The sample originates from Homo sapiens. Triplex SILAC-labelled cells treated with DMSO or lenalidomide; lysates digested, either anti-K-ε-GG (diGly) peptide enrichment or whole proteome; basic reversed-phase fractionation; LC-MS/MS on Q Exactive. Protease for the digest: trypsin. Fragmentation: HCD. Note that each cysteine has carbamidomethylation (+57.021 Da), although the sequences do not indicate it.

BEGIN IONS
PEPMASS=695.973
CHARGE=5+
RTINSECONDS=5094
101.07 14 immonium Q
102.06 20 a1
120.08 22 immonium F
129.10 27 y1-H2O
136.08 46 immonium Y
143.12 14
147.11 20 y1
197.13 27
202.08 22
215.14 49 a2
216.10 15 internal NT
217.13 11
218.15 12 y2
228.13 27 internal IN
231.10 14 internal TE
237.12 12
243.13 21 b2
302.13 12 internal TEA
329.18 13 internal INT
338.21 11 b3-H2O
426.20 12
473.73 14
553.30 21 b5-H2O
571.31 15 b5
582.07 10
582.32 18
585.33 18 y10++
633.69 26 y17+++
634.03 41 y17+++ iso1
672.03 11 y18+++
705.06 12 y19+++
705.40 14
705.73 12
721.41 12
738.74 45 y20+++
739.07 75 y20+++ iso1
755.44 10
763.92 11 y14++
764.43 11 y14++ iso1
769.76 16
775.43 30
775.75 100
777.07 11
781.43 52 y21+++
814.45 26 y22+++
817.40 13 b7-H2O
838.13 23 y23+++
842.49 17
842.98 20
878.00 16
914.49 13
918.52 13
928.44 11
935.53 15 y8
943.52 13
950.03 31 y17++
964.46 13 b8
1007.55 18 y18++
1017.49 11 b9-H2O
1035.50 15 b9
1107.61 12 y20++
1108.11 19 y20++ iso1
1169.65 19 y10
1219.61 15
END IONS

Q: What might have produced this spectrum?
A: EIINTYTEAVQTVDPFKATGKPHTLWVAFAK (0.99)

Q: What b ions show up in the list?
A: b2, b5, b8 and b9.

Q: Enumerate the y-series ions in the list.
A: y1, y2, y8, y10, y14, y17, y18, y19, y20, y21, y22 and y23.